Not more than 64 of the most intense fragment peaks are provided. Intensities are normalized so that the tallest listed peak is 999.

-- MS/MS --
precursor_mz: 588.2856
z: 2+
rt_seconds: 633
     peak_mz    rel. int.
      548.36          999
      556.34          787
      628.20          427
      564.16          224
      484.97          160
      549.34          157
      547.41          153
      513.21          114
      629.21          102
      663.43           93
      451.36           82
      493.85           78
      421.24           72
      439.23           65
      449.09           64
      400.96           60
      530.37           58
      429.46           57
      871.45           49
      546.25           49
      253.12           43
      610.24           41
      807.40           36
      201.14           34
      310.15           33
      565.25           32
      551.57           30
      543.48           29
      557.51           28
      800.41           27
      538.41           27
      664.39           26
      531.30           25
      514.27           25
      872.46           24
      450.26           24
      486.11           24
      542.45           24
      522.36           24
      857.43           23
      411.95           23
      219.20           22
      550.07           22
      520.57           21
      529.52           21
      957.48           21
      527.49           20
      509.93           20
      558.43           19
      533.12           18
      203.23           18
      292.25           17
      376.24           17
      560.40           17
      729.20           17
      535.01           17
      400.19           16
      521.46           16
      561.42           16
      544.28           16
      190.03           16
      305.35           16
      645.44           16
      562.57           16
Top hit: (+42.01)-M(+15.99)EGHDPK(+304.21)
Est. probability: 0.99
Modified residues: acetylation on the N-terminus, oxidation on M1 and an iTRAQ 8-plex tag on K7
Formula: C42[13C]7H78N13[15N]O17S
Intensity explained: 52%
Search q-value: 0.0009
Observed mass: 1174.557 Da
Assigned peaks: y(4)^2+ at 400.96, y(5)^2+ at 429.46, y(1) at 451.36, y(6)-18^2+ at 484.97, y(6)^2+ at 493.85, b(4) at 513.21, b(4) 13C at 514.27, y(2)-18 at 530.37, y(2) at 548.36, y(2) 13C at 549.34, b(5)-18 at 610.24, b(5) at 628.20, b(5) 13C at 629.21, y(3) at 663.43, y(3) 13C at 664.39, y(4) at 800.41, y(5) at 857.43

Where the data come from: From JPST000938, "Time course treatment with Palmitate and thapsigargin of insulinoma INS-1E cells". Source organism: Rattus rattus. Conditions of this sample: material: INS-1E insulinoma cells; strain: INS-1E. The enzyme used for digestion was trypsin. For these measurements the instrument was LTQ Orbitrap Velos and fragmentation was done by CID. Fragment masses are of low resolution, good to about 0.5 m/z.